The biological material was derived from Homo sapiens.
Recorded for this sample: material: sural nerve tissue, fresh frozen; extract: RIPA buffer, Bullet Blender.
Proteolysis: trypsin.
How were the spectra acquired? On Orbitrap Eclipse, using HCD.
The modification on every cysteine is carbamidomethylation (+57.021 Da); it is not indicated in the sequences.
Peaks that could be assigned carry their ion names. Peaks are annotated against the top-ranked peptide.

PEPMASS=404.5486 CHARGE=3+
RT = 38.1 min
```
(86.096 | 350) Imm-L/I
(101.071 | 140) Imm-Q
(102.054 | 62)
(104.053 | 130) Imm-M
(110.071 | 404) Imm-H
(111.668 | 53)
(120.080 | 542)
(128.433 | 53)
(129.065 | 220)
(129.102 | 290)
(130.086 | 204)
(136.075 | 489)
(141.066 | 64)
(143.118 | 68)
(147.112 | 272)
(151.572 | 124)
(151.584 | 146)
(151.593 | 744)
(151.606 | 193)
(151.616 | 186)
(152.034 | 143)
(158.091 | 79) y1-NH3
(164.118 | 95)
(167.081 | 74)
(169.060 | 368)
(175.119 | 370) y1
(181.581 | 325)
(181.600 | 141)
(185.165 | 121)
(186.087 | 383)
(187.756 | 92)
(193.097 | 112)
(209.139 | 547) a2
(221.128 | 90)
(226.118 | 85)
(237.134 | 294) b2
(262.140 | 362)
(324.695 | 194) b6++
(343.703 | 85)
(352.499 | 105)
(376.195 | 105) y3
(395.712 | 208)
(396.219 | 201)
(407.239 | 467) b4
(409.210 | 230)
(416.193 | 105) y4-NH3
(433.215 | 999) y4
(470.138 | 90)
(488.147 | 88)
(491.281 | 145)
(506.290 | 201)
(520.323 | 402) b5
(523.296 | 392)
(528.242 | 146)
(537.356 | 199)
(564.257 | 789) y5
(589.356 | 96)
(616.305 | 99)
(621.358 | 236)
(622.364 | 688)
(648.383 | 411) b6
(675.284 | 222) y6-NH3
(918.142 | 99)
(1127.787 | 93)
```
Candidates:
1. HVIGLQMGSNR [99%]
Molecular formula: C50H86N18O15S | Monoisotopic mass: 1210.6241 Da | Precursor error: -0.1 ppm | Bond coverage: 7 of 10 | Source protein: Transgelin (TAGLN, Q01995) | Observed mass: 1210.624 Da | Order not fixed by the main ion series: H1-V2, I3-G4, S9-N10